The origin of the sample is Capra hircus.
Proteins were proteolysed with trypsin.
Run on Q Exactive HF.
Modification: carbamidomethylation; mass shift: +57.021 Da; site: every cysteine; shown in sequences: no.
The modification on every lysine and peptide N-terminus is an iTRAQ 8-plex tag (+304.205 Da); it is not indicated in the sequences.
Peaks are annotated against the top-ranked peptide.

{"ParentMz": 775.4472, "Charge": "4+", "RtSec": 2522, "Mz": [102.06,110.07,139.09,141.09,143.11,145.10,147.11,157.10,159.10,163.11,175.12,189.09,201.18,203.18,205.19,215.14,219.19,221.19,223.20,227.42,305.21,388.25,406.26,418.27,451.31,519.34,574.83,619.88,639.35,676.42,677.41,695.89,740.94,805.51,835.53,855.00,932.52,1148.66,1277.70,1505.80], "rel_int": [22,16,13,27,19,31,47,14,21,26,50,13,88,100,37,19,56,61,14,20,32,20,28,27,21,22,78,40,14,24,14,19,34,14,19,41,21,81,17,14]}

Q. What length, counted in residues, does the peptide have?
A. It contains 19 residues.

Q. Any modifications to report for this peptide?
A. No modifications to list.

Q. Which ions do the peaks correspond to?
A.
102.06	immonium E
175.12	y1
215.14	int. LT
406.26	b1
418.27	y4^2
519.34	b2
574.83	y7^2
619.88	b6^2
639.35	y8^2
676.42	b7^2
677.41	b4
695.89	y9^2
740.94	b8^2
835.53	y4
855.00	b10^2
1148.66	y7
1277.70	y8
1505.80	y10

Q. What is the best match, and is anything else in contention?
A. TLTGKEIEIDIEPTDKVER [secure]

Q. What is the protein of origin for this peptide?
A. Ubiquitin-like protein NEDD8 (A0A8C2P033), residues 7 to 25; the same sequence is also encoded elsewhere (other genes: 1).

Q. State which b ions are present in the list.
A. b1, b2, b4, b6, b7, b8 and b10.

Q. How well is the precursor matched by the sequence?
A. Calculation gives m/z 775.4482, hence an error of -1.3 ppm.